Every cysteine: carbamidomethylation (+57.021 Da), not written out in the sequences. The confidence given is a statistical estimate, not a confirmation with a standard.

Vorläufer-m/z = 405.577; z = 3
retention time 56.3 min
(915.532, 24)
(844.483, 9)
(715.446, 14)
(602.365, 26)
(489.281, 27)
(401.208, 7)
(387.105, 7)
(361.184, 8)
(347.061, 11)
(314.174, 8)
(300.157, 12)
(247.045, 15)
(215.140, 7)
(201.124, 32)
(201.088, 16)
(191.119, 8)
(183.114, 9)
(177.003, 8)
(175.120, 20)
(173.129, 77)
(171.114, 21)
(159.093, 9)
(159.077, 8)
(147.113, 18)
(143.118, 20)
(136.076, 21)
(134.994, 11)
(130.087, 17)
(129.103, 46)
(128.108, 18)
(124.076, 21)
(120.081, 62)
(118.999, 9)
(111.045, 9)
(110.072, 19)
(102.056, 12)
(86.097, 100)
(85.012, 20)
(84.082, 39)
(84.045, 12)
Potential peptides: {"VTVAEILGERK": "confident"}
Calculated mass: 1213.7030 Da | Share of listed intensity explained: 65% | Neutral mass: 1213.709 Da
Labelled peaks: y1 147.113, y4 489.281, y5 602.365, y6 715.446, y7 844.483, y8 915.532, b2 201.124, y1-H2O 129.103, y1-NH3 130.087, b2-H2O 183.114, a2 173.129, int(VA-CO) 143.118, int(VA) 171.114, int(AE) 201.088, int(VAE) 300.157, int(AEI) 314.174, Imm-E-H2O 84.045, Imm-K-NH3 84.082, Imm-L/I 86.097, Imm-E 102.056

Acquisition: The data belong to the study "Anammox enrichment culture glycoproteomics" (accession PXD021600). Species in the dataset: Candidatus Kuenenia stuttgartensis and Candidatus Brocadia sapporoensis. Bead-beating lysis, TCA precipitation, reduction/alkylation, trypsin digestion, HLB desalting, optional ZIC glycopeptide enrichment or in-gel digestion; nanoLC C18 on Q Exactive Plus, DDA top10 (MS2 17K or 140K resolution). Recorded for this sample: material: enrichment culture biomass. Digestion was done with trypsin. Spectra were acquired by HCD fragmentation.